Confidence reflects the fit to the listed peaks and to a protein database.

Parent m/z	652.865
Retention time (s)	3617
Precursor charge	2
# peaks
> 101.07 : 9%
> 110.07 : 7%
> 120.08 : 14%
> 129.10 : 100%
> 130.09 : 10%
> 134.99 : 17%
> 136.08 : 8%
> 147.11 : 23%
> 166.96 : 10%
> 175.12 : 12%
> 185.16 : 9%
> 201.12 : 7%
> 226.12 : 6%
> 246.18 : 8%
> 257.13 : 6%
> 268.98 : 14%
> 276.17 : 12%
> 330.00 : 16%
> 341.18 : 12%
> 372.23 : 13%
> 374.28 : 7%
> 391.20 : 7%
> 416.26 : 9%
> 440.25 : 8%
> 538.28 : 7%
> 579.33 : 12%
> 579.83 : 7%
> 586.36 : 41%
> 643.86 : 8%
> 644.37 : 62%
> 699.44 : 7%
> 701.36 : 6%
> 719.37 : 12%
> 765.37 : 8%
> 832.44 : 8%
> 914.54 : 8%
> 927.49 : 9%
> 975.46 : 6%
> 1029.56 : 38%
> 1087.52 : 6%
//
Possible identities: {"FKDNTIPDKVK": 0.99}
Modified residues: none
Matched intensity: 56%
Bond coverage: 8 of 10
Source protein: M-phase inducer phosphatase 3 (CDC25C, P30307)
Taxon: Homo sapiens
Measured neutral mass: 1303.715 Da
Stretches of unproven order: N4-T5, P7-D8
Fragment matches: {"120.08": "F immonium", "129.10": "y1-H2O", "130.09": "y1-NH3", "147.11": "y1", "246.18": "y2", "276.17": "b2", "341.18": "internal PDK", "374.28": "y3", "391.20": "b3", "440.25": "internal PDKV", "579.33": "y10^2", "586.36": "y5", "643.86": "precursor-H2O^2", "699.44": "y6", "701.36": "b6-H2O", "719.37": "b6", "914.54": "y8", "1029.56": "y9"}

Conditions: The sample derives from Homo sapiens. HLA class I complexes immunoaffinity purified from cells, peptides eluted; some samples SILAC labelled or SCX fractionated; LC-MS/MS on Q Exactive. Sample conditions: strain: HCC1937; material: cells; extract: HLA class I bound peptides (immunoprecipitation); method: Q Exactive. Which fragmentation method? HCD.